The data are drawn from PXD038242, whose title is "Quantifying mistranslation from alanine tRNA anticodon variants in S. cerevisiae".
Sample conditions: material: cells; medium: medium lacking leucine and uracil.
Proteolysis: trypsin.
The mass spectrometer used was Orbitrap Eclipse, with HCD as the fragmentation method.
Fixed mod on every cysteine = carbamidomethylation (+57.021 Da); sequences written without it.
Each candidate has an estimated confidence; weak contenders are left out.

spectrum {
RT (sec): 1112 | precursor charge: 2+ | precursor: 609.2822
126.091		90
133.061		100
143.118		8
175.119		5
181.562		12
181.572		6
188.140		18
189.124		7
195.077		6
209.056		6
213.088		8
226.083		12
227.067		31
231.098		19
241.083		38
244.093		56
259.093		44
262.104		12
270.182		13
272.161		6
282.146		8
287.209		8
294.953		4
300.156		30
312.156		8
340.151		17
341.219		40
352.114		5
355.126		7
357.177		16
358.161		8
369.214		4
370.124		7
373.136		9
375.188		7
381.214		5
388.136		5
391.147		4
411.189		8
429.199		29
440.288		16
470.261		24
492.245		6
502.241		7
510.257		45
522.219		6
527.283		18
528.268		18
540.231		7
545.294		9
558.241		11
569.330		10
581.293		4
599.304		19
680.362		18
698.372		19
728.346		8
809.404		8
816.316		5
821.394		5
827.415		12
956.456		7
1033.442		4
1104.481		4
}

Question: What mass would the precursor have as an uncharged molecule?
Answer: (m/z − 1.00728) × 2 = 1216.550 Da.

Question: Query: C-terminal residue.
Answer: That is asparagine (N).

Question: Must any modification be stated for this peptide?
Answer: Yes, specifically acetylation on K4 and acetylation on K5.

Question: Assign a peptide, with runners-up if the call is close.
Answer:
1. EEVK[+42.0106]K[+42.0106]EEEN | highly likely, 90%

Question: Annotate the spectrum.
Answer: 133.061 (y1); 262.104 (y2); 391.147 (y3); 259.093 (b2); 358.161 (b3); 528.268 (b4); 698.372 (b5); 827.415 (b6); 956.456 (b7); 244.093 (y2-H2O); 373.136 (y3-H2O); 241.083 (b2-H2O); 340.151 (b3-H2O); 510.257 (b4-H2O); 680.362 (b5-H2O); 809.404 (b6-H2O); 231.098 (a2); 270.182 (int(VK[+42.0106])); 272.161 (int(K[+42.0106]E-CO)); 282.146 (int(K[+42.0106]E-H2O)); 300.156 (int(K[+42.0106]E)); 341.219 (int(K[+42.0106]K[+42.0106])); 370.124 (int(EEE-H2O)); 388.136 (int(EEE)); 411.189 (int(K[+42.0106]EE-H2O)); 429.199 (int(K[+42.0106]EE)); 440.288 (int(VK[+42.0106]K[+42.0106])); 470.261 (int(K[+42.0106]K[+42.0106]E)); 558.241 (int(K[+42.0106]EEE)); 569.330 (int(EVK[+42.0106]K[+42.0106])); 599.304 (int(K[+42.0106]K[+42.0106]EE)); 126.091 (immonium K(ac)-NH3); 143.118 (immonium K(ac))

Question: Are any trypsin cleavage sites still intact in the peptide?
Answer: No missed sites.

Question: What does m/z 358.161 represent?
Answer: m/z 358.161 corresponds to b3, i.e. the first 3 residues (EEV), charge 1+.

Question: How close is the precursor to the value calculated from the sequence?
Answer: Theoretical m/z = 609.2802, thus error = +3.2 ppm.

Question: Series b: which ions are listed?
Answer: b2, b3, b4, b5, b6 and b7.